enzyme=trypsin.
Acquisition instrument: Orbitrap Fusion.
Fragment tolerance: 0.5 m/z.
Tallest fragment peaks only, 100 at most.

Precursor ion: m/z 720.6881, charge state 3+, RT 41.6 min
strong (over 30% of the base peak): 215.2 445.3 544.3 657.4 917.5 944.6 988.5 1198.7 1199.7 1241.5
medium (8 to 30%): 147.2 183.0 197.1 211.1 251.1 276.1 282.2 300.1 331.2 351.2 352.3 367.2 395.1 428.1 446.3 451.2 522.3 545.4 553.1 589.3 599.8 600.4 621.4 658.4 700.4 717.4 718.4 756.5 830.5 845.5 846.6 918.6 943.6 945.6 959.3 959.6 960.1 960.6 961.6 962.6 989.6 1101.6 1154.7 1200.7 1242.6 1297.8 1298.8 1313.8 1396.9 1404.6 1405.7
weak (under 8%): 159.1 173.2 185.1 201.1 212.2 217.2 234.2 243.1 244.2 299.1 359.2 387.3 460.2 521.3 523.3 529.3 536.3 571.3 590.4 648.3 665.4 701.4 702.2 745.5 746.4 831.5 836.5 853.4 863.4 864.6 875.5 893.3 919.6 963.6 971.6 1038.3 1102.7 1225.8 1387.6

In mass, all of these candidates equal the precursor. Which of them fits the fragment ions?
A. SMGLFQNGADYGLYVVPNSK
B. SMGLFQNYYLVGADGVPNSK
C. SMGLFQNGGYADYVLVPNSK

It's C: SMGLFQNGGYADYVLVPNSK.

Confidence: near certain, 99%
Assigned peaks:
- 147.2: y1 +K
- 234.2: y2 +S
- 445.3: y4 +PN
- 544.3: y5 +V
- 657.4: y6 +L
- 756.5: y7 +V
- 460.2: y8++ +Y
- 971.6: y18++
- 276.1: b3 +SMG
- 536.3: b5 +LF
- 1241.5: b12
- 621.4: b12++
- 1404.6: b13 +Y
- 217.2: y2-NH3
- 201.1: b2-H2O
- 875.5: b9-NH3
- 446.3: y4 isotope
- 545.4: y5 isotope
- 658.4: y6 isotope
- 1242.6: b12 isotope
- 1405.7: b13 isotope